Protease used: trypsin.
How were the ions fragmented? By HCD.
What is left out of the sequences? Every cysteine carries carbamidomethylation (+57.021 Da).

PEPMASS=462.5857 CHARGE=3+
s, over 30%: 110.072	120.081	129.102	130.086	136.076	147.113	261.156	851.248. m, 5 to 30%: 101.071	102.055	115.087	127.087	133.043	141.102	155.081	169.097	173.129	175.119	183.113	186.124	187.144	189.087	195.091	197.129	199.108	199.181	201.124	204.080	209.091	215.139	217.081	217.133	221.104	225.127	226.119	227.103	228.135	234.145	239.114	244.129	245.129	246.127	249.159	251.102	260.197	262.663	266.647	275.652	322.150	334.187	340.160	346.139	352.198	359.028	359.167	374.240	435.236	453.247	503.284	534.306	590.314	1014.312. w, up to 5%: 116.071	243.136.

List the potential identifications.
ITHTVPFSEINK (confidence 0.99)

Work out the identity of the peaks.
102.055 [immonium E] | 110.072 [immonium H] | 120.081 [immonium F] | 129.102 [y_1-H2O] | 130.086 [y_1-NH3] | 147.113 [y_1] | 187.144 [a_2] | 197.129 [b_2-H2O] | 215.139 [b_2] | 243.136 [y_4-H2O++] | 244.129 [y_2-NH3] | 261.156 [y_2] | 322.150 [int THT-H2O] | 334.187 [b_3-H2O] | 340.160 [int THT] | 352.198 [b_3] | 374.240 [y_3] | 435.236 [b_4-H2O] | 453.247 [b_4] | 503.284 [y_4] | 534.306 [b_5-H2O] | 590.314 [y_5]

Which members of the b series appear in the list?
b2, b3 and b4.